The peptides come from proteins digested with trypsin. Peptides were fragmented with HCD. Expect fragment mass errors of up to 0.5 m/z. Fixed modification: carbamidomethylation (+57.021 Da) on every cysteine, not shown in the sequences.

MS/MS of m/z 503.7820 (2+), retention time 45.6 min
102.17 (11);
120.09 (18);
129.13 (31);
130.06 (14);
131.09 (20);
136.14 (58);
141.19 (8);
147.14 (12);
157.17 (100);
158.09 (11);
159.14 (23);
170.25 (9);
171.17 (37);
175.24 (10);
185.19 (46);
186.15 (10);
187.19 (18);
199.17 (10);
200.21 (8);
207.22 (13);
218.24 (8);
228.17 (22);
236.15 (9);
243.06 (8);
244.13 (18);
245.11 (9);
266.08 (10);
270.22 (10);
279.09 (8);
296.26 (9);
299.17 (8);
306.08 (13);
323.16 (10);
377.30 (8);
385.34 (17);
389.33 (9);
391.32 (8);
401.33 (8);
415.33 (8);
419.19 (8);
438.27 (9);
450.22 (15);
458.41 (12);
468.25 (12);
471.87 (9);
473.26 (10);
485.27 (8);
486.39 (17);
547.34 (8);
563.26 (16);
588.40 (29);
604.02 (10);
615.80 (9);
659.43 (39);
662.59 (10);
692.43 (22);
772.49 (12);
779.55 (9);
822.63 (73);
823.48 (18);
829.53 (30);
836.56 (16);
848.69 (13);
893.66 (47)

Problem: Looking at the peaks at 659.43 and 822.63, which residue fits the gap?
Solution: The observed gap, 163.20, agrees with the residue mass of tyrosine (Y), 163.06.

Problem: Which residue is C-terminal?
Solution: That is lysine (K).

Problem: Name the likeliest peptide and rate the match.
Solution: ALYAAQLEK
Match confidence: 99%

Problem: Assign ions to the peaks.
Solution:
147.14 → y1
389.33 → y3
588.40 → y5
659.43 → y6
822.63 → y7
185.19 → b2
419.19 → b4
129.13 → y1-H2O
401.33 → b4-H2O
157.17 → a2
136.14 → Y immonium
823.48 → y7 13C

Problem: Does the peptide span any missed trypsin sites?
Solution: No site was missed.